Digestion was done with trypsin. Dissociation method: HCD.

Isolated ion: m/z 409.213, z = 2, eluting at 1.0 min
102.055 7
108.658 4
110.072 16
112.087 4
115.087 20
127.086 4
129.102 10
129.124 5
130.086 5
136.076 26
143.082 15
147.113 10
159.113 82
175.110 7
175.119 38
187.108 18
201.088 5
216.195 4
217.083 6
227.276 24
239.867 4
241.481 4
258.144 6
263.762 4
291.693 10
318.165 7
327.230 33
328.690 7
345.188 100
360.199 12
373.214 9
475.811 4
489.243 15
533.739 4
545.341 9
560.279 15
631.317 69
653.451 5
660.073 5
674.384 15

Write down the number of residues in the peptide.
It has 8 residues.

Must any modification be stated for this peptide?
No reportable modification.

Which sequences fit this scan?
SVAAEGQR
Match probability: 0.99
Also possible: none found

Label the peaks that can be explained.
Imm-E at 102.055; Imm-R-NH3 at 112.087; a2 at 159.113; y1 at 175.119; b2 at 187.108; b3 at 258.144; y3 at 360.199; y4 at 489.243; y5 at 560.279; y6 at 631.317

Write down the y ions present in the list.
y1, y3, y4, y5 and y6.